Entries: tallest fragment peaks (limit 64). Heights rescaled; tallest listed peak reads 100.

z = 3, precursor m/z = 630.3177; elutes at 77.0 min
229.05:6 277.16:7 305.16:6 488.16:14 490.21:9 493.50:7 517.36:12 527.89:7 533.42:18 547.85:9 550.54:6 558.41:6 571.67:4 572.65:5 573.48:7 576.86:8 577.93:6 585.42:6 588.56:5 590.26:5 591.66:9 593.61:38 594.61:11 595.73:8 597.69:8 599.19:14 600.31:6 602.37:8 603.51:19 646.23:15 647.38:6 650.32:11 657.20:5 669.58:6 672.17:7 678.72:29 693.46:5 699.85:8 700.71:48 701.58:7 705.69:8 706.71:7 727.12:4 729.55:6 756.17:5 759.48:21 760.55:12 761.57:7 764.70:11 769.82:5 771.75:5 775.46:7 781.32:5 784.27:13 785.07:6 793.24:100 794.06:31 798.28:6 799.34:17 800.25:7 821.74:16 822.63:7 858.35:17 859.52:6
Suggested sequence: RFDAVIGPEEIDSRER (0.75)
Neutral mass: 1887.931 Da
Marked peaks: b4 = 490.21, y8^2 = 517.36, y12^2 = 700.71, b7 = 759.48, b7 13C = 760.55, y6 = 775.46, y14^2 or b14^2 = 793.24

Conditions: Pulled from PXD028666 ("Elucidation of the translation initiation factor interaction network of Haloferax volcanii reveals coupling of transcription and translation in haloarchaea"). The sample comes from Haloferax volcanii. Recorded for this sample: material: cytoplasmic extract, nickel affinity eluate; extract: His6-tag co-affinity isolation, tryptic digest. Cleavage enzyme: trypsin. Fragmentation was carried out by CID, with LTQ Orbitrap Velos as the instrument. Fragment tolerance: 0.5 m/z.